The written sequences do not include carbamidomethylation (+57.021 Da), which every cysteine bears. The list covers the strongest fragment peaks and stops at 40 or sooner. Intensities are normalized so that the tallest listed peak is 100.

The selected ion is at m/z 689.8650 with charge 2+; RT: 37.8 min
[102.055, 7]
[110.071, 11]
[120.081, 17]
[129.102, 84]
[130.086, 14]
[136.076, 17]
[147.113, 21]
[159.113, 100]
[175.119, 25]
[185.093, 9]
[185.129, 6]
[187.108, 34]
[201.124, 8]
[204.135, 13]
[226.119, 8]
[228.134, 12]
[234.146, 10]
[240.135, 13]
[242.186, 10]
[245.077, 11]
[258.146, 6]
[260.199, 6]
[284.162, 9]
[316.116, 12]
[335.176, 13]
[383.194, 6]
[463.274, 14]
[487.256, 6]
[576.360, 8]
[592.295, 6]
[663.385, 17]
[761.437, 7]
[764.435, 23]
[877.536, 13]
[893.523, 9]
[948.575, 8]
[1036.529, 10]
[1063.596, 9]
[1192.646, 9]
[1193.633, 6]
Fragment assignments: 147.113: y1, 204.135: y2, 335.176: y3, 463.274: y4, 576.360: y5, 663.385: y6, 764.435: y7, 1063.596: y10, 1192.646: y11, 187.108: b2, 129.102: y1-H2O, 130.086: y1-NH3, 159.113: a2, 185.129: int AL, 201.124: int SL, 242.186: int LK, 245.077: int ED, 316.116: int EDA, 102.055: imm. E
ID: SVEDALTSLKMGK
Assignment confidence: 99%
Mods: none
Calculated mass: 1377.7174 Da
Mass error: -1.4 ppm
Backbone bonds with an ion: 9 of 12

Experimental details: Sample details: run type: standard. Fragmentation mode: HCD. Sample: chemically synthesised peptides.